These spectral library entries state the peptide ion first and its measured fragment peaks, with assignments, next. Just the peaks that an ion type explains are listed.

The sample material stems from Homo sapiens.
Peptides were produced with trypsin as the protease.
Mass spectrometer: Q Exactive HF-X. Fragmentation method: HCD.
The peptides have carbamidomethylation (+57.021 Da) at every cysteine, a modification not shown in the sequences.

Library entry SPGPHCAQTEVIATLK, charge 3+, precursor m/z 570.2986
101.072 28 imm Q
102.056 25 imm E
110.073 22 imm H
129.103 81 y1-H2O
130.087 45 y1-NH3
133.045 18 imm C(cam)
147.114 72 y1
157.098 73 a2
185.093 65 b2
203.104 48 int. TE-CO
231.100 20 int. TE
260.198 100 y2
354.154 16 b7^2+
361.247 27 y3
418.182 41 b8^2+
432.284 54 y4
459.700 26 b9-H2O^2+
524.225 19 b10-H2O^2+
545.371 74 y5
644.438 81 y6
707.294 24 b7
773.483 30 y7
835.356 16 b8
874.531 35 y8
Estimated confidence: 99%

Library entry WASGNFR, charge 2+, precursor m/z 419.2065
120.082 13 imm F
158.094 5 y1-NH3
159.093 100 imm W
175.120 23 y1
305.162 5 y2-NH3
322.188 17 y2
402.181 18 b4
410.693 19 precursor-NH3^2+
436.232 11 y3
633.311 5 y6-H2O
634.301 5 y6-NH3
651.325 74 y6
Estimated confidence: 95%

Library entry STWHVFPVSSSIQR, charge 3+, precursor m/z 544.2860
110.072 10 imm H
120.082 29 imm F
169.135 32 int. PV-CO
175.120 45 y1
197.130 14 int. PV
286.153 9 y2-NH3
303.179 18 y2
428.217 11 b7^2+
503.299 23 y4
512.229 10 b4
590.331 31 y5
611.297 31 b5
659.357 8 y6-H2O
677.363 100 y6
758.367 51 b6
776.436 10 y7
873.488 9 y8
Estimated confidence: 99%

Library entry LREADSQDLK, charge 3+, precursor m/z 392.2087
101.072 18 imm Q
102.056 18 imm E
129.103 70 y1-H2O
130.087 35 y1-NH3
147.114 85 y1
216.099 12 int. SQ
253.167 32 b2-NH3
260.199 79 y2
270.193 21 b2
293.156 16 b5^2+
331.125 14 int. DSQ
371.240 13 a3
375.226 41 y3
399.236 45 b3
470.276 47 b4
486.257 45 y4-NH3
585.308 100 b5
590.318 32 y5
Estimated confidence: 99%